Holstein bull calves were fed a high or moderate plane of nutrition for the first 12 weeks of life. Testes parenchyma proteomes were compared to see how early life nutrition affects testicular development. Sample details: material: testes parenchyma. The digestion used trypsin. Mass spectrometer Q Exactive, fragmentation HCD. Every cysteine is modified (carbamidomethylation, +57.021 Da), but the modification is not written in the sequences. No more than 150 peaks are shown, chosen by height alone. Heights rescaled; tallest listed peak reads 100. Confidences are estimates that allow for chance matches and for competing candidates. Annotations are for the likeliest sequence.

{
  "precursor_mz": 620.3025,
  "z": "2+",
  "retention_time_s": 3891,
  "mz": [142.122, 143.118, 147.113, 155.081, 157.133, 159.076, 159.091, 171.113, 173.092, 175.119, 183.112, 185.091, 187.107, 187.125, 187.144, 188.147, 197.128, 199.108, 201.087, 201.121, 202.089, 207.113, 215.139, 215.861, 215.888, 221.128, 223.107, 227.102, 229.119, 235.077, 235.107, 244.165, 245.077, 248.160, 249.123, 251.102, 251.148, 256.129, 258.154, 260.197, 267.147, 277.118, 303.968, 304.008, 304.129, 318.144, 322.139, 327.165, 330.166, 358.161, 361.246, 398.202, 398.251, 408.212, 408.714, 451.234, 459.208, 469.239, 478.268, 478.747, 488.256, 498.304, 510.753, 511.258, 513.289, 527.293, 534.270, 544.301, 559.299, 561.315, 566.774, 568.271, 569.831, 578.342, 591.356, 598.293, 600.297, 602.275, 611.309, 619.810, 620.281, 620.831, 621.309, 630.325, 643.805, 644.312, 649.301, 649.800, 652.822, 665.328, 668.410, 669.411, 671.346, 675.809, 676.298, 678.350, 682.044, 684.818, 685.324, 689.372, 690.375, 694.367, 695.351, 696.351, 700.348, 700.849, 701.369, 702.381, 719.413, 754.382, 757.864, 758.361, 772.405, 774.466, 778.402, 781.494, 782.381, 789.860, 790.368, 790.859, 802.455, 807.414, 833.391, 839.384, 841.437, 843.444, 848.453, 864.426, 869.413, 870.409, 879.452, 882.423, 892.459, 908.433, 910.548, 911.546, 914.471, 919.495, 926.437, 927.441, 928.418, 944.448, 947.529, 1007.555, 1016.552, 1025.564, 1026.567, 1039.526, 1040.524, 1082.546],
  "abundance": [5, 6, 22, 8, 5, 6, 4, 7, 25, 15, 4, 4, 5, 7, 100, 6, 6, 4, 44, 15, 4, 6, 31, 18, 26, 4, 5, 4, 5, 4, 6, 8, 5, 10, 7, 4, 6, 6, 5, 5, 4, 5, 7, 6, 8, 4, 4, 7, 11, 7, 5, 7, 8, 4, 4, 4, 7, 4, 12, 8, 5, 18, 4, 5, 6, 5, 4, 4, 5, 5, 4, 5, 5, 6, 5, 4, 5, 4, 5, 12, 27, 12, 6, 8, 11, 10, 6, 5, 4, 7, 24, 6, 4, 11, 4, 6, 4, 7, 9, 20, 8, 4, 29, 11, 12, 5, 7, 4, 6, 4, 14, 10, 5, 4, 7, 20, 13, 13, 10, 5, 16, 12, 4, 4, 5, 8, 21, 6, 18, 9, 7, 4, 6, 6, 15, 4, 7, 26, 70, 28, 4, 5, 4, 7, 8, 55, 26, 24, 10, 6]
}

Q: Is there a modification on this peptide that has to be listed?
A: No, none.

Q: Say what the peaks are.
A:
| m/z | ion |
|---|---|
| 175.119 | y1 +R |
| 451.234 | y3 +FE |
| 598.293 | y4 +F |
| 695.351 | y5 +P |
| 782.381 | y6 +S |
| 869.413 | y7 +S |
| 926.437 | y8 +G |
| 1039.526 | y9 +I |
| 201.087 | b2 +AE |
| 908.433 | y8-H2O |
| 511.258 | y9-H2O^2 |
| 173.092 | a2 |
| 202.089 | b2 M+1 |
| 696.351 | y5 M+1 |
| 870.409 | y7 M+1 |
| 927.441 | y8 M+1 |
| 1040.524 | y9 M+1 |

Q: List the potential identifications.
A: AEIGSSPFFER
Assignment confidence: 0.99
Not ruled out: none close
Apparently also in the isolation window: ASYAEQLSMLK, charge 2, m/z 620.82; its peaks: y1 147.113, b2 159.076, y2 260.197, b3 322.139, y4 478.268, y5 591.356, y6 719.413, y7 848.453, y8 919.495